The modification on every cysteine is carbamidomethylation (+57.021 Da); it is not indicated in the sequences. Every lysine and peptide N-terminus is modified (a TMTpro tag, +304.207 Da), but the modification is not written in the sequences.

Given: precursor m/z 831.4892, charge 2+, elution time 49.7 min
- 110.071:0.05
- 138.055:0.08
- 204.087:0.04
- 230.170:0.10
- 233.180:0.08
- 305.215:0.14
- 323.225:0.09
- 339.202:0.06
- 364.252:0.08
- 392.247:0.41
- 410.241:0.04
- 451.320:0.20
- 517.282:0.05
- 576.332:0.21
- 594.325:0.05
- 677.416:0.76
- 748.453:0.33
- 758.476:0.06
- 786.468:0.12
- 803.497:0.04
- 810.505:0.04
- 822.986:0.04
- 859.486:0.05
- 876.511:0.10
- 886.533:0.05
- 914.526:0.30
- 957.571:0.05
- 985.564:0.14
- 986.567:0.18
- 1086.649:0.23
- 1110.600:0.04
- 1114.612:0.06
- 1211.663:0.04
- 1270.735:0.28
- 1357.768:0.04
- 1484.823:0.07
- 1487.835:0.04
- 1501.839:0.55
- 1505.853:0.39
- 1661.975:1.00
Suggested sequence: SPSPLQAPEK
Confidence: 99%
Modifications: only the fixed ones
Chemical formula: C62[13C]14H126N14[15N]4O22
Monoisotopic mass: 1660.9645 Da
Organism: Rattus norvegicus
Residues whose order the peaks leave open: P2-S3, P4-L5, P8-E9
Ions assigned:
305.215 tag ion
339.202 int PLQ
364.252 a1
392.247 b1
410.241 int PLQA
451.320 y1
576.332 b3
594.325 int PSPLQA
677.416 y3
748.453 y4
758.476 a5
786.468 b5
859.486 y5-NH3
876.511 y5
886.533 a6
914.526 b6
957.571 a7
985.564 b7
1086.649 y7
1211.663 b9
1270.735 y9
1661.975 prec

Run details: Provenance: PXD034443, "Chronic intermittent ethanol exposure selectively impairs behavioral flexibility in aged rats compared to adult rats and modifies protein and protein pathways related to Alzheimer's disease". The biological material was derived from Rattus norvegicus. The sample: material: hippocampus; time: aged (70 weeks old at start); tmt mix: ethanol gavage and water gavage rats; fraction: 4. The digest was prepared with trypsin. Instrument used: Q Exactive HF.